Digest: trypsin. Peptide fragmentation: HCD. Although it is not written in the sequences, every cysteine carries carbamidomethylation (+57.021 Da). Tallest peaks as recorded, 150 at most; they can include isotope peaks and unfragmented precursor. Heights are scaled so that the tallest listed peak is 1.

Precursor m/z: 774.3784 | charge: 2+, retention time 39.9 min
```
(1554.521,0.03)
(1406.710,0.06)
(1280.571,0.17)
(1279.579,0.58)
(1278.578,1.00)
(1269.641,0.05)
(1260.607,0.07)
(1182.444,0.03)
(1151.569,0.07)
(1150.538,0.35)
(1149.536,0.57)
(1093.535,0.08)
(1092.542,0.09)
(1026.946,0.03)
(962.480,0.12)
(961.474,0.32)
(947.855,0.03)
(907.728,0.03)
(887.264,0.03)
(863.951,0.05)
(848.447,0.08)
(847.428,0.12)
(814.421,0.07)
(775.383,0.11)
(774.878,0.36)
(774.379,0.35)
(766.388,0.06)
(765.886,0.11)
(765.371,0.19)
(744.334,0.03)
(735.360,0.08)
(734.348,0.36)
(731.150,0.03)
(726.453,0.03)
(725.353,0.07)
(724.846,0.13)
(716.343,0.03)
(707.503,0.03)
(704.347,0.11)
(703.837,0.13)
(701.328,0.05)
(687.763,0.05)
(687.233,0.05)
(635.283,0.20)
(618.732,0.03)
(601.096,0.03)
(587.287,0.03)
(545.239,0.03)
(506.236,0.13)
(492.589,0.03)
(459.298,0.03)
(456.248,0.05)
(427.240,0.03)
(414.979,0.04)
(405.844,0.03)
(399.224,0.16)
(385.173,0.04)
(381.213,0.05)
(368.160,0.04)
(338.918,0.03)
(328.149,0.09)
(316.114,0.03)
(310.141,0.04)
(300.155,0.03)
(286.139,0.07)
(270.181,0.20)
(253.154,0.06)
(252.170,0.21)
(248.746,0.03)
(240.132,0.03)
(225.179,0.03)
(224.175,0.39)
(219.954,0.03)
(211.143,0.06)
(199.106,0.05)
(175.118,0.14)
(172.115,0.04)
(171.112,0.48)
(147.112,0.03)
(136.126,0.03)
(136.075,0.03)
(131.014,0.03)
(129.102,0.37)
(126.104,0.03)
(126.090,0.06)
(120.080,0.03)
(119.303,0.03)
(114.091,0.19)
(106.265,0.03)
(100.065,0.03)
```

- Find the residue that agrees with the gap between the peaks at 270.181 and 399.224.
  A difference of 129.043 is observed; it matches glutamate (E), residue mass 129.043.

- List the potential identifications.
  (ac)-VKEGMNIVEAMER
Conf.: 0.99

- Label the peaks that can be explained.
  y1+ at 175.118; y4+ at 506.236; y5+ at 635.283; y6+ at 734.348; y7+ at 847.428; y8+ at 961.474; y10+ at 1149.536; y11+ at 1278.578; y12++ at 703.837; b2+ at 270.181; b3+ at 399.224; b4+ at 456.248; b5+ at 587.287; b6+ at 701.328; b7+ at 814.421; y6-H2O+ at 716.343; b2-H2O+ at 252.170; b2-NH3+ at 253.154; b3-H2O+ at 381.213; a1+ at 114.091; parent-H2O++ at 765.371; parent++ at 774.379; int(VEA) at 300.155; parent++ isotope at 774.878; parent++ 2nd isotope at 775.383; y8+ isotope at 962.480; y10+ isotope at 1150.538; y11+ isotope at 1279.579; y11+ 2nd isotope at 1280.571

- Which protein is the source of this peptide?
  Peptidyl-prolyl cis-trans isomerase A (PPIA, P62937), residues 132 to 144.

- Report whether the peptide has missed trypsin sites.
  The count is 1, after K2.